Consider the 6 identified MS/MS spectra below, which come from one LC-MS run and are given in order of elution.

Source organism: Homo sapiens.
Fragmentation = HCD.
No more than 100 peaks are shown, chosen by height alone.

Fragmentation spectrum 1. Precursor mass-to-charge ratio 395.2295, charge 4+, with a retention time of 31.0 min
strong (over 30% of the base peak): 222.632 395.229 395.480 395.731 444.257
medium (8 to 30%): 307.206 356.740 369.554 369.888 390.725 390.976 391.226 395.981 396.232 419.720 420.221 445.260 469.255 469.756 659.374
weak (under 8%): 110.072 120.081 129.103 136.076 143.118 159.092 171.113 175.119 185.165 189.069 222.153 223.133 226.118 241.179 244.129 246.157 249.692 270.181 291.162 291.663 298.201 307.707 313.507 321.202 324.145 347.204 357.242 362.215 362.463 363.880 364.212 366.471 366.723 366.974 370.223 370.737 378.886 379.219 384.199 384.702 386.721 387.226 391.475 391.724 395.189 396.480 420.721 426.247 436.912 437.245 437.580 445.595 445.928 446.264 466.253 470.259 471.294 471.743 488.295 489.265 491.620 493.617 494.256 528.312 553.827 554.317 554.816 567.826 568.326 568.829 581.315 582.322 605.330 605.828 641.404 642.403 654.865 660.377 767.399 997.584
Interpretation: SKRVGIVAWHPTAR - good, 90%
Matched peaks:
immonium H: 110.072
internal GI-CO: 143.118
immonium W: 159.092
internal GI: 171.113
y1: 175.119
y4 2+: 222.632
y4 2+ 13C: 223.133
y2: 246.157
internal VGI: 270.181
y5 2+: 291.162
y5 2+ 13C: 291.663
b6 2+: 321.202
internal WH: 324.145
y3: 347.204
b7 2+: 370.737
b10 3+: 378.886
b10 3+ 13C: 379.219
y6 2+: 384.199
y6 2+ 13C: 384.702
parent-H2O 4+: 390.725
parent-NH3 4+: 390.976
parent-NH3 4+ 13C: 391.226
parent-NH3 4+ 13C2: 391.475
parent-NH3 4+ 13C3: 391.724
parent 4+: 395.229
parent 4+ 13C: 395.480
parent 4+ 13C2: 395.731
parent 4+ 13C3: 395.981
y7 2+: 419.720
y7 2+ 13C: 420.221
y7 2+ 13C2: 420.721
y4-H2O: 426.247
y4: 444.257
y4 13C: 445.260
y4 13C2: 446.264
y8 2+: 469.255
y8 2+ 13C: 469.756
y8 2+ 13C2: 470.259
internal VAWH: 494.256
y10 2+: 554.317
y10 2+ 13C: 554.816
b10 2+: 567.826
b10 2+ 13C: 568.326
b10 2+ 13C2: 568.829
y5: 581.315
y5 13C: 582.322
b6: 641.404
b6 13C: 642.403
y6: 767.399
b9: 997.584

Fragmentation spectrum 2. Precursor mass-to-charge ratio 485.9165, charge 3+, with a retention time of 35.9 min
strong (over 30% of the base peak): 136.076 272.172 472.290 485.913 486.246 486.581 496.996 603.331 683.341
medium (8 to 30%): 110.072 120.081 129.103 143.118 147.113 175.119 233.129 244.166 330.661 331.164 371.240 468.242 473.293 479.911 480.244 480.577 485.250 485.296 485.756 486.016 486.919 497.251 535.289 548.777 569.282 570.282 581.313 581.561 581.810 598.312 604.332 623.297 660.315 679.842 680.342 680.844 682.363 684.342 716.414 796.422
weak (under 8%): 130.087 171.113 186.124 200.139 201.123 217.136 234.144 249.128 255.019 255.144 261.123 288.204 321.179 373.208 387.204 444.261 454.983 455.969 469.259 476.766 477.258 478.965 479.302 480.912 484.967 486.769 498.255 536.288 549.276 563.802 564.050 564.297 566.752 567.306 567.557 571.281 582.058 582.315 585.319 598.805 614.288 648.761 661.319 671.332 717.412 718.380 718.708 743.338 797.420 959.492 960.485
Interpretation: PYVHYLNTFSSK - firm, 99%
Matched peaks:
immonium H: 110.072
immonium F: 120.081
y1-H2O: 129.103
y1-NH3: 130.087
immonium Y: 136.076
y1: 147.113
a2: 233.129
y2: 234.144
b4 2+: 249.128
b2: 261.123
y3: 321.179
b5 2+: 330.661
b5 2+ 13C: 331.164
b6 2+: 387.204
y4: 468.242
a4: 469.259
parent-H2O 3+: 479.911
y8 2+: 480.244
parent 3+: 485.913
parent 3+ 13C: 486.246
parent 3+ 13C2: 486.581
parent 3+ 13C3: 486.919
b4: 497.251
b4 13C: 498.255
y9 2+: 548.777
y9 2+ 13C: 549.276
y10 2+: 598.312
b5: 660.315
b5 13C: 661.319
y11-NH3 2+: 671.332
y11 2+: 679.842
y11 2+ 13C: 680.342
y11 2+ 13C2: 680.844
y6: 683.341
y6 13C: 684.342
y7: 796.422
y7 13C: 797.420
y8: 959.492

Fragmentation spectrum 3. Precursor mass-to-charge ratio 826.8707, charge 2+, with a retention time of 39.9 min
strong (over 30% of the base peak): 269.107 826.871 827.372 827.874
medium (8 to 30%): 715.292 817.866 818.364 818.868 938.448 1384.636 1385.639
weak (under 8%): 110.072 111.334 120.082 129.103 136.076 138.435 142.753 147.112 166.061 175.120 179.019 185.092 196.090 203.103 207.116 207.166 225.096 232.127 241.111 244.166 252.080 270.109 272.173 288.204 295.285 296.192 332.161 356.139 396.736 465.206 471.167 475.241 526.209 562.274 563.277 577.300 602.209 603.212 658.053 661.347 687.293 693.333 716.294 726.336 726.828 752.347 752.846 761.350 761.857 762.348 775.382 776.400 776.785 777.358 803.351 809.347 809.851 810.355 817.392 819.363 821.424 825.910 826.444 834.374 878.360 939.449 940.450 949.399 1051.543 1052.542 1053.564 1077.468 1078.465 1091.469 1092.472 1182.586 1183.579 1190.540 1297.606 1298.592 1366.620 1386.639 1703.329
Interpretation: MHSDMIYNVSWNR - firm, 99%
Matched peaks:
immonium H: 110.072
immonium Y: 136.076
y1: 175.120
a2: 241.111
b2: 269.107
b2 13C: 270.109
b3: 356.139
b4: 471.167
y3: 475.241
y4: 562.274
y4 13C: 563.277
b5: 602.209
b5 13C: 603.212
y5: 661.347
a6: 687.293
b6: 715.292
b6 13C: 716.294
y12-H2O 2+: 752.347
y12-H2O 2+ 13C: 752.846
y12 2+: 761.350
y12 2+ 13C: 761.857
y6: 775.382
parent-H2O 2+: 817.866
parent-H2O 2+ 13C: 818.364
parent-H2O 2+ 13C2: 818.868
parent-H2O 2+ 13C3: 819.363
parent 2+: 826.871
parent 2+ 13C: 827.372
parent 2+ 13C2: 827.874
b7: 878.360
y7: 938.448
y7 13C: 939.449
y7 13C2: 940.450
y8: 1051.543
y8 13C: 1052.542
b9: 1091.469
b9 13C: 1092.472
y9: 1182.586
y10: 1297.606
y11-H2O: 1366.620
y11: 1384.636
y11 13C: 1385.639
y11 13C2: 1386.639

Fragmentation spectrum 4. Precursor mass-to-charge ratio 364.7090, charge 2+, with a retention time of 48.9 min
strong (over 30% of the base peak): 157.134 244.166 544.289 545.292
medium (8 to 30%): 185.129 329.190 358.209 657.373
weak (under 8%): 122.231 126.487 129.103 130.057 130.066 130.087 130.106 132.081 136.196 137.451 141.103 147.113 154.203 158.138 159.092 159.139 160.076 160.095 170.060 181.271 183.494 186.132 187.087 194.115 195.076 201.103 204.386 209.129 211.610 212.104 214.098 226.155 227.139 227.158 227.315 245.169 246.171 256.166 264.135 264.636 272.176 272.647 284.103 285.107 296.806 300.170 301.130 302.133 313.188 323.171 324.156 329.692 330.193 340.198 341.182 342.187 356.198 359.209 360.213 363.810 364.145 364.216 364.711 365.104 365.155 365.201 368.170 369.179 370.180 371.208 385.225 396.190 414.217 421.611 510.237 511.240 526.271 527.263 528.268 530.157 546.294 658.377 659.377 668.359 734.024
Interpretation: ALWNPK - firm, 99%
Matched peaks:
y1-H2O: 129.103
y1-NH3: 130.087
y1: 147.113
a2: 157.134
a2 13C: 158.138
immonium W: 159.092
a2 13C2: 159.139
immonium W 13C: 160.095
b2: 185.129
b2 13C: 186.132
internal NP: 212.104
y2-H2O: 226.155
y2-NH3: 227.139
y2-H2O 13C: 227.158
y2: 244.166
y2 13C: 245.169
y2 13C2: 246.171
y4-NH3 2+: 264.135
y4-NH3 2+ 13C: 264.636
internal LW-CO: 272.176
y4 2+: 272.647
internal LW: 300.170
internal WN: 301.130
internal WN 13C: 302.133
y5 2+: 329.190
y5 2+ 13C: 329.692
y5 2+ 13C2: 330.193
y3-H2O: 340.198
y3-NH3: 341.182
y3-NH3 13C: 342.187
parent-NH3 2+: 356.198
y3: 358.209
y3 13C: 359.209
y3 13C2: 360.213
parent 2+: 364.711
b3: 371.208
internal LWN: 414.217
y4-NH3: 527.263
y4-NH3 13C: 528.268
y4: 544.289
y4 13C: 545.292
y4 13C2: 546.294
y5: 657.373
y5 13C: 658.377
y5 13C2: 659.377

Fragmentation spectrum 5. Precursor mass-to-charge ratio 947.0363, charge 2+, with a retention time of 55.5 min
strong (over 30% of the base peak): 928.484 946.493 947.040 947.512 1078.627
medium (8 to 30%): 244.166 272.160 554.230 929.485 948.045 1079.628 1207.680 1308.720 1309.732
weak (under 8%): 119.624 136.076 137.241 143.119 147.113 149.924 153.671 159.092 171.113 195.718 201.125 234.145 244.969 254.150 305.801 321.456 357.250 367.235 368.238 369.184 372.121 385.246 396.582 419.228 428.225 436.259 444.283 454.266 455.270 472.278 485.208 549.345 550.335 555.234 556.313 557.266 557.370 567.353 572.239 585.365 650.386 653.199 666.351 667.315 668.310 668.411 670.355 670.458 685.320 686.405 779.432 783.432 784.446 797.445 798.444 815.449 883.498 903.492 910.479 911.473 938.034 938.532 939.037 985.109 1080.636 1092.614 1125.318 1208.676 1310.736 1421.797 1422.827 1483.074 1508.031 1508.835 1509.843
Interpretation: GLTLSLTEPVVILEGHSK - good, 90%
Matched peaks:
a2: 143.119
y1: 147.113
b2: 171.113
internal LS: 201.125
y2: 234.145
a3: 244.166
b3-H2O: 254.150
b3: 272.160
a4: 357.250
b4-H2O: 367.235
b4-H2O 13C: 368.238
b4: 385.246
y4: 428.225
a5: 444.283
b5-H2O: 454.266
b5-H2O 13C: 455.270
b5: 472.278
y5: 557.266
a6: 557.370
b6-H2O: 567.353
b6: 585.365
b7-H2O: 668.411
y6: 670.355
b7: 686.405
y7: 783.432
b8-H2O: 797.445
b8-H2O 13C: 798.444
b8: 815.449
parent-H2O 2+: 938.034
parent-H2O 2+ 13C: 938.532
parent-H2O 2+ 13C2: 939.037
parent 2+: 947.040
y10: 1078.627
y10 13C: 1079.628
y10 13C2: 1080.636
b11-H2O: 1092.614
y11: 1207.680
y11 13C: 1208.676
y12: 1308.720
y12 13C: 1309.732
y12 13C2: 1310.736
y13: 1421.797
y14: 1508.835
y14 13C: 1509.843

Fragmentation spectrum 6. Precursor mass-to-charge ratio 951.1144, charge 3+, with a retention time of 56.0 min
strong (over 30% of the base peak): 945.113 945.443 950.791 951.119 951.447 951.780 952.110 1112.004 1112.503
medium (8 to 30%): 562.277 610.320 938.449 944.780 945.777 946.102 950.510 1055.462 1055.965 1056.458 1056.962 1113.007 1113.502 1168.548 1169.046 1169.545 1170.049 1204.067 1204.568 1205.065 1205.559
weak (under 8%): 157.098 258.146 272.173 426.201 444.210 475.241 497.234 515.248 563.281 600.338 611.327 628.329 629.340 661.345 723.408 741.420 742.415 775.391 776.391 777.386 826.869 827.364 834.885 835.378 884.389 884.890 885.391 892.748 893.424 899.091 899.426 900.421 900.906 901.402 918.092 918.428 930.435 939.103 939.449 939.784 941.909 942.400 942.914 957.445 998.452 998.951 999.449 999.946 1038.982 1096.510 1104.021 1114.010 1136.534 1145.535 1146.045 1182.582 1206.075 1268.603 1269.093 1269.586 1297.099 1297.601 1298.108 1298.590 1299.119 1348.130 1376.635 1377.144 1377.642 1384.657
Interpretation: VGTGEALINLDDMHSDMIYNVSWNR with an M+1 precursor - good, 90%
Matched peaks:
b2: 157.098
b3: 258.146
b5-H2O: 426.201
b5: 444.210
y3: 475.241
b6-H2O: 497.234
b6: 515.248
y4: 562.277
y4 13C: 563.281
a7: 600.338
b7-H2O: 610.320
b7-H2O 13C: 611.327
b7: 628.329
y5: 661.345
b8-H2O: 723.408
b8: 741.420
y6: 775.391
y6 13C: 776.391
y13 2+: 826.869
y13 2+ 13C: 827.364
b16 2+: 834.885
y14 2+: 884.389
y14 2+ 13C: 884.890
y14 2+ 13C2: 885.391
y7: 938.449
y7 13C: 939.449
y15 2+: 941.909
parent-H2O 3+: 944.780
parent-H2O 3+ 13C: 945.113
parent-H2O 3+ 13C2: 945.443
parent-H2O 3+ 13C3: 945.777
y16 2+: 998.452
y16 2+ 13C: 998.951
y16 2+ 13C2: 999.449
y16 2+ 13C3: 999.946
y17 2+: 1055.462
y17 2+ 13C: 1055.965
y17 2+ 13C2: 1056.458
y17 2+ 13C3: 1056.962
y18 2+: 1112.004
y18 2+ 13C: 1112.503
y18 2+ 13C2: 1113.007
y18 2+ 13C3: 1113.502
b21-NH3 2+: 1136.534
y19 2+: 1168.548
y19 2+ 13C: 1169.046
y19 2+ 13C2: 1169.545
y19 2+ 13C3: 1170.049
y9: 1182.582
y20 2+: 1204.067
y20 2+ 13C: 1204.568
y20 2+ 13C2: 1205.065
y20 2+ 13C3: 1205.559
y21 2+: 1268.603
y22 2+: 1297.099
y22 2+ 13C: 1297.601
y22 2+ 13C2: 1298.108
y11: 1384.657